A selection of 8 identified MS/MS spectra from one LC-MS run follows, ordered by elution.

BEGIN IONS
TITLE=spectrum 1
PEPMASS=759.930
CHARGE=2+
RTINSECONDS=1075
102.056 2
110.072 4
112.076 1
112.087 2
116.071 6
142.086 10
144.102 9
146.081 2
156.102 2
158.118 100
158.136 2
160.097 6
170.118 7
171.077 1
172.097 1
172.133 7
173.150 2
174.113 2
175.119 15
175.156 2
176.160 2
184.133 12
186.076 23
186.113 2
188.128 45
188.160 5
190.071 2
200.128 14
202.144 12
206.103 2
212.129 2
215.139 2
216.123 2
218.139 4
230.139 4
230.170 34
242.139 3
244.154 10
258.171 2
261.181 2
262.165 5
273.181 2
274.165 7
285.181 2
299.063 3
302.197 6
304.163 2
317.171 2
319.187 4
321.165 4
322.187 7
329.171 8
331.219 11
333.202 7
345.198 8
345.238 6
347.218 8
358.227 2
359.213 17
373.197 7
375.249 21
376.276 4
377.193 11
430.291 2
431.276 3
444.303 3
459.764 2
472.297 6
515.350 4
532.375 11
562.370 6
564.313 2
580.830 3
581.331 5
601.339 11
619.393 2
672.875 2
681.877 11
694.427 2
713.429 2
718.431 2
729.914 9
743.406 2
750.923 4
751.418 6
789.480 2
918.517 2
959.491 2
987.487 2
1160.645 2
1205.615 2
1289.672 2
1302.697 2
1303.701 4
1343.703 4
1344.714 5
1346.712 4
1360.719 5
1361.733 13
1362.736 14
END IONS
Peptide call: [TMT6plex]-ELEEQEK[TMT6plex]R
Match probability: 0.98
Next best: -
Identified fragments: y1 at 175.12, y2 at 532.38, y4 at 789.48, y5 at 918.52, y5 2+ at 459.76, y7 at 1160.65, y7 2+ at 580.83, b1 at 359.21, b2 at 472.30, b3 at 601.34, b6 at 987.49, b7 2+ at 672.88, y2-NH3 at 515.35, a1 at 331.22, a2 at 444.30, a6 at 959.49, precursor-H2O 2+ at 750.92, precursor-NH3 2+ at 751.42, imm. E at 102.06, imm. R-NH3 at 112.09, tag ion at 230.17, y7 2+ iso1 at 581.33

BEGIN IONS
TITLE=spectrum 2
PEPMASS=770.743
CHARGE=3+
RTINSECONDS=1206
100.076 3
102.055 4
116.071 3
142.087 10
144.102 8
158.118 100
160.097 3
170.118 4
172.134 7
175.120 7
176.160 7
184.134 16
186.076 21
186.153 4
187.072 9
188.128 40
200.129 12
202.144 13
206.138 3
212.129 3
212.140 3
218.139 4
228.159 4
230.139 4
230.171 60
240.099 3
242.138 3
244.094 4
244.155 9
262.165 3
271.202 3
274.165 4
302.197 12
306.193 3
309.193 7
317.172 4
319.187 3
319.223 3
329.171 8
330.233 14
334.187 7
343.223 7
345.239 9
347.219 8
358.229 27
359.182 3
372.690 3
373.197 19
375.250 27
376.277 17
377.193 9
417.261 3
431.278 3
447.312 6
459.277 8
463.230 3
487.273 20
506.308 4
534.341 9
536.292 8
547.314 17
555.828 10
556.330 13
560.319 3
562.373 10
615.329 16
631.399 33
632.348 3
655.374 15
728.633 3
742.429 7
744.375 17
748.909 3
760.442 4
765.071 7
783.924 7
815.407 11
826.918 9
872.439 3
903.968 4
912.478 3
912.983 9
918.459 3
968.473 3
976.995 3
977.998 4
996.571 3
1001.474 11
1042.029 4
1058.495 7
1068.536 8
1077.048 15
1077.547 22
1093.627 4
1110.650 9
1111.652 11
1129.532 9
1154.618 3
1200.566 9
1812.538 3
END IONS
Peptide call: [TMT6plex]-QEQEAGEGAAPPREPSAK[TMT6plex]
Match probability: 0.99
Next best: -
Identified fragments: y1 at 376.28, y2 at 447.31, y3 at 534.34, y4 at 631.40, y5 at 760.44, y8 at 1110.65, y8 2+ at 555.83, y11 2+ at 655.37, y14 2+ at 783.92, y16 2+ at 912.48, y17 2+ at 977.00, b1 at 358.23, b2 at 487.27, b3 at 615.33, b4 at 744.38, b5 at 815.41, b6 at 872.44, b7 at 1001.47, b8 at 1058.50, b9 at 1129.53, b10 at 1200.57, y5-H2O at 742.43, y7-NH3 at 996.57, y8-NH3 at 1093.63, y8-NH3 2+ at 547.31, y16-NH3 2+ at 903.97, y17-NH3 2+ at 968.47, a1 at 330.23, a2 at 459.28, precursor-NH3 3+ at 765.07, GEG internal at 244.09, imm. E at 102.06, tag ion at 230.17, y8 2+ iso1 at 556.33, y8 iso1 at 1111.65

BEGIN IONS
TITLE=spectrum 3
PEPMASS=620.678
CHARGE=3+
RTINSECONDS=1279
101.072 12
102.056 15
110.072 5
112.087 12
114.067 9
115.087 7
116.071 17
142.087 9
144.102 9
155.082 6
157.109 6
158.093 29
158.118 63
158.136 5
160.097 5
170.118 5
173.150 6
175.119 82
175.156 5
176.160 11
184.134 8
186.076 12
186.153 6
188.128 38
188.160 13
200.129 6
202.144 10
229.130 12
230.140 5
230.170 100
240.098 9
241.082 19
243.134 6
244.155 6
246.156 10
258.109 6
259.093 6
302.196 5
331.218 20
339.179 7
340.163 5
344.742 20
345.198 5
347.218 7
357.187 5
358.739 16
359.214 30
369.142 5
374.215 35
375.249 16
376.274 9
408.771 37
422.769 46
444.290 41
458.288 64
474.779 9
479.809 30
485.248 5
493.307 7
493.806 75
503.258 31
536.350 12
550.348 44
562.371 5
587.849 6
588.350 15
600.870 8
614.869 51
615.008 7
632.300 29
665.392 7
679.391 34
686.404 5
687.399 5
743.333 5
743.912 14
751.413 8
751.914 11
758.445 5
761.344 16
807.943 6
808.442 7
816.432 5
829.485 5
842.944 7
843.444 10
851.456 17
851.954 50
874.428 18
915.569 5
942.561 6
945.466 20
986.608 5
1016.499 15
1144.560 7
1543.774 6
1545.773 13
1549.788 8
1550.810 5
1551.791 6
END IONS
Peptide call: [TMT6plex]-EK[TMT6plex]QAALEEEQAR
Match probability: 0.99
Next best: -
Identified fragments: y1 at 175.12, y2 at 246.16, y3 at 374.22, y4 at 503.26, y5 at 632.30, y6 at 761.34, y7 at 874.43, y8 at 945.47, y9 at 1016.50, y10 at 1144.56, y11 2+ at 751.41, b1 at 359.21, b2 2+ at 358.74, b3 2+ at 422.77, b4 at 915.57, b4 2+ at 458.29, b5 at 986.61, b5 2+ at 493.81, b6 2+ at 550.35, b7 2+ at 614.87, b8 2+ at 679.39, b9 2+ at 743.91, b10 2+ at 807.94, y1-H2O at 157.11, y1-NH3 at 158.09, y2-NH3 at 229.13, y3-NH3 at 357.19, y4-H2O at 485.25, y6-H2O at 743.33, a1 at 331.22, precursor-NH3 3+ at 615.01, EQ-H2O internal at 240.10, EE-H2O internal at 241.08, LE internal at 243.13, EQ internal at 258.11, EE internal at 259.09, imm. Q at 101.07, imm. E at 102.06, imm. R-NH3 at 112.09, tag ion at 230.17, y11 2+ iso1 at 751.91, b10 2+ iso1 at 808.44

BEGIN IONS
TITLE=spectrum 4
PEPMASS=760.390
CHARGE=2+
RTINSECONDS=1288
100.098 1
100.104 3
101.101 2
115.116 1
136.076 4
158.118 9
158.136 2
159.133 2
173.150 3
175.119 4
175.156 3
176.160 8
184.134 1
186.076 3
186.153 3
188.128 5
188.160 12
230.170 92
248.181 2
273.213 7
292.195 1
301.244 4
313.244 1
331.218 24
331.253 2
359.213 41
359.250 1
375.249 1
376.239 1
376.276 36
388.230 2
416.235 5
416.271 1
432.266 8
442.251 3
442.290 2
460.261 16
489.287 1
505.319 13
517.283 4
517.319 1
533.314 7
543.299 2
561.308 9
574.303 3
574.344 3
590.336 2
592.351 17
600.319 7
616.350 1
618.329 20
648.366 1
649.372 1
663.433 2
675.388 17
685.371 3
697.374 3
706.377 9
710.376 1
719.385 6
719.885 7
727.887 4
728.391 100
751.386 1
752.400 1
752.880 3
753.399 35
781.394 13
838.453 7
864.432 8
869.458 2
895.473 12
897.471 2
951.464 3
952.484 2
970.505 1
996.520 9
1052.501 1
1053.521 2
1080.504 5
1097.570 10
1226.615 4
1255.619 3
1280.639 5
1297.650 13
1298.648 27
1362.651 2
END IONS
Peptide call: [TMT6plex]-ETTGYM[Oxidation]SEK[TMT6plex]
Match probability: 0.99
Next best: -
Identified fragments: y1 at 376.28, y2 at 505.32, y3 at 592.35, b1 at 359.21, b2 at 460.26, b3 at 561.31, b4 at 618.33, b5 at 781.39, y1-NH3 at 359.25, y3-H2O at 574.34, y4-CH4SO at 675.39, y5-CH4SO at 838.45, y6-CH4SO at 895.47, y7-CH4SO at 996.52, y8-CH4SO at 1097.57, b2-H2O at 442.25, b3-H2O at 543.30, b4-H2O at 600.32, b6-CH4SO at 864.43, b7-CH4SO at 951.46, b8-CH4SO at 1080.50, a1 at 331.22, a2 at 432.27, a3 at 533.31, a4 at 590.34, a5 at 753.40, precursor-CH4SO 2+ at 728.39, precursor-H2O 2+ at 751.39, imm. Y at 136.08, tag ion at 230.17

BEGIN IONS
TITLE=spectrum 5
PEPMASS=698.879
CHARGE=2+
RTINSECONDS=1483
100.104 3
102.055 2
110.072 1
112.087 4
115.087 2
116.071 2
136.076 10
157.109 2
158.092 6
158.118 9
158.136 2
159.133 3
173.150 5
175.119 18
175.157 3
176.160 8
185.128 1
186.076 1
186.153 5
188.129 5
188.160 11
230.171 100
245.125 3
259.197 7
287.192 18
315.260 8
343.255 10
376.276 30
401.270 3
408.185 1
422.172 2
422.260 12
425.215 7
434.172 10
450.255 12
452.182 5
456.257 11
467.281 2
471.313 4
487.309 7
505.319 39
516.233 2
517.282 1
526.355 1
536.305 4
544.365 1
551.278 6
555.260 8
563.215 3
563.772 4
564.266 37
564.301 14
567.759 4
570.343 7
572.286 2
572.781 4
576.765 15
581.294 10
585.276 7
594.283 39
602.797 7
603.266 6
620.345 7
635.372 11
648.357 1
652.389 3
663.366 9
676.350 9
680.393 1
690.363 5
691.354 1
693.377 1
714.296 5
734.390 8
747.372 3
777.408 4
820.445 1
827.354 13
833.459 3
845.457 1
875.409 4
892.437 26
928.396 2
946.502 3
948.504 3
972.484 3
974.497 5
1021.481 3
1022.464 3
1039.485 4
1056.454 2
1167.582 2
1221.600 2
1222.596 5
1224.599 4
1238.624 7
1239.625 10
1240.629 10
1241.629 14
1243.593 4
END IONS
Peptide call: [TMT6plex]-GYNVNDEK[TMT6plex]
Match probability: 0.99
Next best: -
Identified fragments: y1 at 376.28, y2 at 505.32, y3 at 620.35, y4 at 734.39, y5 at 833.46, b1 at 287.19, b2 at 450.26, b3 at 564.30, b4 at 663.37, b5 at 777.41, b6 at 892.44, b7 at 1021.48, y2-H2O at 487.31, b6-NH3 at 875.41, a1 at 259.20, a2 at 422.26, a3 at 536.31, a4 at 635.37, precursor-NH3 2+ at 690.36, imm. E at 102.06, imm. Y at 136.08, tag ion at 230.17
Apparently also in the isolation window: [TMT6plex]-LQTESGEYSR, charge 2, m/z 699.86; its peaks: y1 at 175.12, y3 at 425.22, b2 at 471.31, y7 at 827.35, b6 at 845.46, y8 at 928.40, b7 at 974.50, y9 at 1056.45, b9 at 1224.60

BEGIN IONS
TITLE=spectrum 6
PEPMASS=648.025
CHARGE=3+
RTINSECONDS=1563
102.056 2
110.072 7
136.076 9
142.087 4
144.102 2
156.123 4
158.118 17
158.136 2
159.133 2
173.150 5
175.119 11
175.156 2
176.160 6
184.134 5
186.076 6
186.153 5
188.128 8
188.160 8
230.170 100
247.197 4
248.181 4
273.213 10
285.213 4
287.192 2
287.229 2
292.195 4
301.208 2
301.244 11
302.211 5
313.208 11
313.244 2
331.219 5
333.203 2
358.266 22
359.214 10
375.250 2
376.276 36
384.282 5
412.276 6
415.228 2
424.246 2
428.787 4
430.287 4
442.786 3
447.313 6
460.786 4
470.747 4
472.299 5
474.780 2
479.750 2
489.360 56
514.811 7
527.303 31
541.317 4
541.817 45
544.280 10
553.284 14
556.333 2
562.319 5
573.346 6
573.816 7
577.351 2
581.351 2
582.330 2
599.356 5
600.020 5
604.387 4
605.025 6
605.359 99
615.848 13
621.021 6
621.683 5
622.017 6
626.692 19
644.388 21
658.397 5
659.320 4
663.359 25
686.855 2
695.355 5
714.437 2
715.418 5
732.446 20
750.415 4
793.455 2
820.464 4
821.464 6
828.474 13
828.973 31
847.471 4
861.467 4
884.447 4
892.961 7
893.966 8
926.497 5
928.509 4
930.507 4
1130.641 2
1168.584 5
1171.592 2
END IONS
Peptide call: [TMT6plex]-M[Oxidation]VDK[TMT6plex]M[Oxidation]DQDLK[TMT6plex]
Match probability: 0.90
Next best: -
Identified fragments: y1 at 376.28, y2 at 489.36, y3 at 604.39, y4 at 732.45, y5 at 847.47, b4 2+ at 474.78, y1-H2O at 358.27, y4-H2O at 714.44, y4-NH3 at 715.42, y6-CH4SO at 930.51, b2-CH4SO at 412.28, b3-CH4SO at 527.30, precursor-CH4SO 3+ at 626.69, tag ion at 230.17

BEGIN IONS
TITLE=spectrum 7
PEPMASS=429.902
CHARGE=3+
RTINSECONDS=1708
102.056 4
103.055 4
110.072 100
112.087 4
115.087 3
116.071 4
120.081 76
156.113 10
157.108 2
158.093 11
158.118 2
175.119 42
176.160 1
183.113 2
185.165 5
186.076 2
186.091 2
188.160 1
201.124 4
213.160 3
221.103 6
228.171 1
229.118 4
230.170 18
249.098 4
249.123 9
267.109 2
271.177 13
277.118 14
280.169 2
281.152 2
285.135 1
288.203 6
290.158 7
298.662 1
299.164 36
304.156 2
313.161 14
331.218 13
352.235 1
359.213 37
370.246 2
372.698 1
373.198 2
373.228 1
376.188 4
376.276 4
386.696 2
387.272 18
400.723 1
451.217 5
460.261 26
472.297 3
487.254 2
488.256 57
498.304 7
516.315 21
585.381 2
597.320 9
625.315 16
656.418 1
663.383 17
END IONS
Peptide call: [TMT6plex]-EEHFEVLR
Match probability: 0.99
Next best: -
Identified fragments: y1 at 175.12, y2 at 288.20, y3 at 387.27, y4 at 516.32, y5 at 663.38, y6 2+ at 400.72, b1 at 359.21, b2 at 488.26, b3 at 625.32, b3 2+ at 313.16, b4 2+ at 386.70, b5 2+ at 451.22, y1-H2O at 157.11, y1-NH3 at 158.09, y2-NH3 at 271.18, y3-NH3 at 370.25, y4-H2O at 498.30, b3-H2O 2+ at 304.16, a1 at 331.22, a2 at 460.26, a3 at 597.32, VL-CO internal at 185.17, EV-CO internal at 201.12, VL internal at 213.16, EV internal at 229.12, EH-H2O internal at 249.10, FE-CO internal at 249.12, EH internal at 267.11, FE internal at 277.12, HF internal at 285.14, FEV internal at 376.19, imm. E at 102.06, imm. H at 110.07, imm. R-NH3 at 112.09, imm. F at 120.08, tag ion at 230.17

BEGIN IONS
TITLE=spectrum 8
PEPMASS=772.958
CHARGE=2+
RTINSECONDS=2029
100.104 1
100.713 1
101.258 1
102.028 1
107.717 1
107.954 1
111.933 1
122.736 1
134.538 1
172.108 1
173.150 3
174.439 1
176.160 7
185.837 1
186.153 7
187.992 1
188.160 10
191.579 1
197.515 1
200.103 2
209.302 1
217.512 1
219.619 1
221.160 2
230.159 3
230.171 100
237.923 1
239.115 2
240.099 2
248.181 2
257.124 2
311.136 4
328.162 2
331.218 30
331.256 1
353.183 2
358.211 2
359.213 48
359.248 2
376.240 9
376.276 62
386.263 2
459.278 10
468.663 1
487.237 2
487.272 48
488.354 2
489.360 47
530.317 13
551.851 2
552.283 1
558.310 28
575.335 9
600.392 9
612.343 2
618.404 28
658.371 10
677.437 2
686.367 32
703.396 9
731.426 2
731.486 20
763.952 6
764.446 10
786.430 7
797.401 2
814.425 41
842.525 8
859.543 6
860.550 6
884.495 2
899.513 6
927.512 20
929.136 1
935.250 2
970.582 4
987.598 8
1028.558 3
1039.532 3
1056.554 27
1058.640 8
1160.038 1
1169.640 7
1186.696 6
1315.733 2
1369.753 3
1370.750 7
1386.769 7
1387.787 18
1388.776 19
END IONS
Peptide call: [TMT6plex]-EQAQQIELK[TMT6plex]
Match probability: 0.99
Next best: -
Identified fragments: y1 at 376.28, y2 at 489.36, y3 at 618.40, y4 at 731.49, y5 at 859.54, y6 at 987.60, y7 at 1058.64, y8 at 1186.70, b1 at 359.21, b2 at 487.27, b3 at 558.31, b4 at 686.37, b5 at 814.43, b6 at 927.51, b7 at 1056.55, b8 at 1169.64, y1-NH3 at 359.25, y3-H2O at 600.39, y5-NH3 at 842.53, y6-NH3 at 970.58, b5-NH3 at 797.40, b7-NH3 at 1039.53, a1 at 331.22, a2 at 459.28, a3 at 530.32, a4 at 658.37, a5 at 786.43, a6 at 899.51, a7 at 1028.56, precursor-H2O 2+ at 763.95, precursor-NH3 2+ at 764.45, QA-CO internal at 172.11, QA internal at 200.10, QQ internal at 257.12, QAQ internal at 328.16, tag ion at 230.17, y5 iso1 at 860.55

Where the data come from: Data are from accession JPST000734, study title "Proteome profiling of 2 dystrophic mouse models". The biological source of the sample is Mus musculus. Proteolysis was carried out with trypsin. The instrument was Q Exactive, and the fragmentation method was HCD.